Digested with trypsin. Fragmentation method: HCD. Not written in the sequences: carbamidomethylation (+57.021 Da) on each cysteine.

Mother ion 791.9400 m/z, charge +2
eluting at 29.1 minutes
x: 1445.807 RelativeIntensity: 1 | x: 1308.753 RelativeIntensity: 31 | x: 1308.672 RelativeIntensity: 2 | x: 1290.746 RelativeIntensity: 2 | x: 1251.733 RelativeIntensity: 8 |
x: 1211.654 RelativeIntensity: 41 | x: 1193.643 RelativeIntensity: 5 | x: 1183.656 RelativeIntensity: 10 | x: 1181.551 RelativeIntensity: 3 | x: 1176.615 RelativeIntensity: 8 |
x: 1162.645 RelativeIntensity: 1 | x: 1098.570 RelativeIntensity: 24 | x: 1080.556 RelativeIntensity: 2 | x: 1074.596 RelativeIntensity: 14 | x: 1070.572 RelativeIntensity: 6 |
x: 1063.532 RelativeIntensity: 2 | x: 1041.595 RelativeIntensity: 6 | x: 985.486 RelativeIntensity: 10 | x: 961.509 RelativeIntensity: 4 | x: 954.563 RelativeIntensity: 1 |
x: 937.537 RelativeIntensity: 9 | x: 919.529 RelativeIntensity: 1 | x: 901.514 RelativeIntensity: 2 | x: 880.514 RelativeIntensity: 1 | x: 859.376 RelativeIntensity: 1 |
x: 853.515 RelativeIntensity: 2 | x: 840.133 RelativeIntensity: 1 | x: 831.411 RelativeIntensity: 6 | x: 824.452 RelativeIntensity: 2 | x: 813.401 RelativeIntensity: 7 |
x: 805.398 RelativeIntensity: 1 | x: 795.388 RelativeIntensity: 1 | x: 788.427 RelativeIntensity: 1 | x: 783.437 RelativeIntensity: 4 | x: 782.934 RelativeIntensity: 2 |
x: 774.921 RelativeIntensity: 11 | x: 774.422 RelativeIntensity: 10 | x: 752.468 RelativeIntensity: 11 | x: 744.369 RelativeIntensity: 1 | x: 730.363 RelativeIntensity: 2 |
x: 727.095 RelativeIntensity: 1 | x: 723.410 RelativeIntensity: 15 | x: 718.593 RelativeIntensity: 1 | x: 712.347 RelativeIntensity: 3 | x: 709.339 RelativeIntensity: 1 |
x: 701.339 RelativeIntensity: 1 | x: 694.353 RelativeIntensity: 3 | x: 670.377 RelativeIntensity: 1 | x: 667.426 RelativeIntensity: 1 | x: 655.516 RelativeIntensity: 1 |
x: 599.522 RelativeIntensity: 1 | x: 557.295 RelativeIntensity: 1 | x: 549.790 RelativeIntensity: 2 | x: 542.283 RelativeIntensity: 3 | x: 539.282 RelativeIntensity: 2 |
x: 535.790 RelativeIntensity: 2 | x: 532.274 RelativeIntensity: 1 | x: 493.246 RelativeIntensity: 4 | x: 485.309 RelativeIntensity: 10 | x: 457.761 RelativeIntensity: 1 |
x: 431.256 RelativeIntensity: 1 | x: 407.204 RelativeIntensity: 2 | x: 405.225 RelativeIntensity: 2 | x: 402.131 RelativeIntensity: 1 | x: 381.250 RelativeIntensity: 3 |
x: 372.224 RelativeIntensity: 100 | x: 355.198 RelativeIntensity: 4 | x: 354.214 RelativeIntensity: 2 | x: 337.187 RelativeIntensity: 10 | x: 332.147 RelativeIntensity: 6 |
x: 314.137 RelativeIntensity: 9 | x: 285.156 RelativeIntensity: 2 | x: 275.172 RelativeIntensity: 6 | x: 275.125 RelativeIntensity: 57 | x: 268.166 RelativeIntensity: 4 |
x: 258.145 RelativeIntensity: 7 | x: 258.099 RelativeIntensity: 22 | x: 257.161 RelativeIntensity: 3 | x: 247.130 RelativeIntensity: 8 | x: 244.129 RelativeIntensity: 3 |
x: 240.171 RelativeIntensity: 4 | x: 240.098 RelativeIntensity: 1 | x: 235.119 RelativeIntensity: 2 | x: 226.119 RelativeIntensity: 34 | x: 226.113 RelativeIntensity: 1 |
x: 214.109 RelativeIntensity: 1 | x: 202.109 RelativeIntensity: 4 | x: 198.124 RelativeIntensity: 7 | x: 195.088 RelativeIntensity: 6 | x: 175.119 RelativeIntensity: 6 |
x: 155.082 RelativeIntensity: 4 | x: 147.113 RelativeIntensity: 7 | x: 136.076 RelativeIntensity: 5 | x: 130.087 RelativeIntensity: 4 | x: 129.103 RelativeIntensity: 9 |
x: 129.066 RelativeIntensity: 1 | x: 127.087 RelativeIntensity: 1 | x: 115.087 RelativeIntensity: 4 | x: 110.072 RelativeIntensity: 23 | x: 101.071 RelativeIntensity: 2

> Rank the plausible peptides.
HHGPISTTPGIIPQK, probability 99%

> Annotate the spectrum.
{"101.071": "Q immonium", "110.072": "H immonium", "127.087": "internal GP-CO", "129.103": "y1-H2O", "130.087": "y1-NH3", "147.113": "y1", "155.082": "internal GP", "195.088": "internal HG", "198.124": "internal PQ-CO", "226.119": "internal PQ", "247.130": "a2", "257.161": "y2-H2O", "258.145": "y2-NH3", "268.166": "internal GPI", "275.125": "b2", "275.172": "y2", "314.137": "b3-H2O", "332.147": "b3", "354.214": "y3-H2O", "355.198": "y3-NH3", "372.224": "y3", "381.250": "internal PGII", "405.225": "internal HGPI", "407.204": "b8-H2O++", "485.309": "y4", "493.246": "b10++", "542.283": "b5", "549.790": "b11++", "712.347": "b7-H2O", "723.410": "y14++", "730.363": "b7", "752.468": "y7", "782.934": "precursor-H2O++", "813.401": "b8-H2O", "831.411": "b8", "853.515": "y8", "937.537": "y9-NH3", "954.563": "y9", "985.486": "b10", "1041.595": "y10", "1070.572": "a11", "1080.556": "b11-H2O", "1098.570": "b11", "1183.656": "a12", "1193.643": "b12-H2O", "1211.654": "b12", "1251.733": "y12", "1290.746": "y13-H2O", "1308.753": "y13", "1445.807": "y14"}

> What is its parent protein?
Cyclin-T2 (CCNT2, O60583), residues 419 to 433.